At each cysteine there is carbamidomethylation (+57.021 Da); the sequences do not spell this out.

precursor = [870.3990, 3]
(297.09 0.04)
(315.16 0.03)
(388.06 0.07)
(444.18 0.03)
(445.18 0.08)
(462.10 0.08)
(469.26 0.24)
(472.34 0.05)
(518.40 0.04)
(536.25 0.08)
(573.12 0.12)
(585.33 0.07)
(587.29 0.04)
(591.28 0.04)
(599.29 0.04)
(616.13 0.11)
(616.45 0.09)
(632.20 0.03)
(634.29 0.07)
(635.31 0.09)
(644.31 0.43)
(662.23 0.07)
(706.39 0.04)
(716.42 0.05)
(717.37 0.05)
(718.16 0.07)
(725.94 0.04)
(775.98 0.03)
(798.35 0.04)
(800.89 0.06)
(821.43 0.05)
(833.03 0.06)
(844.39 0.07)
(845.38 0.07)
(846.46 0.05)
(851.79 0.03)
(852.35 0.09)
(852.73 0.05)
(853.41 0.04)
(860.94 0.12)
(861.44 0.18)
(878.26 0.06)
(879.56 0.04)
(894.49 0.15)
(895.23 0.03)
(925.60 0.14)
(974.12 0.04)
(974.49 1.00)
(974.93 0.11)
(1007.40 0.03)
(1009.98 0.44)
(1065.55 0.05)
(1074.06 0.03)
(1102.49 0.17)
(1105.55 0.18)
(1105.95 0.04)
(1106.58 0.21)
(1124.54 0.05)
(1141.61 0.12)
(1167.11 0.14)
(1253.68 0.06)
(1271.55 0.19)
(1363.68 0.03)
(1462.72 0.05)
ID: EFEGQAPSYTSLNHFGSGDIPMPK [99%]
PTMs: none | Elemental formula: C116H169N29O38S | Theoretical neutral mass: 2608.1904 Da | Share of listed intensity explained: 44% | Bond coverage: 9 of 23 | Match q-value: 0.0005 | Protein match: PBP domain-containing protein (AB1Y20_002553, A0AB34J9D1) | Position in protein: 473-496 | Residues whose order the peaks leave open: E1-F2, P7-Y9, T10-G16, S17-D19, P21-K24
Explained peaks:
388.06,b3-H2O
445.18,b4-H2O
472.34,y4
573.12,b5-H2O
585.33,y5
591.28,b5
644.31,b6-H2O or y18-H2O(3+)
662.23,b6
800.89,y15(2+)
844.39,y8
974.49,y18(2+)
1009.98,y19(2+)
1074.06,y20(2+)
1102.49,y21(2+)
1167.11,y22(2+)

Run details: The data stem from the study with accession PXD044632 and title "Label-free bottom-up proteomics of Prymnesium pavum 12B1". The sample comes from Prymnesium parvum. Recorded for this sample: strain: 12B1; material: lyophilized cell pellet; extract: tryptic peptides (urea/SDS lysate). Protein cleavage by trypsin. Setup: Orbitrap Fusion, CID. Fragment tolerance: 0.5 m/z.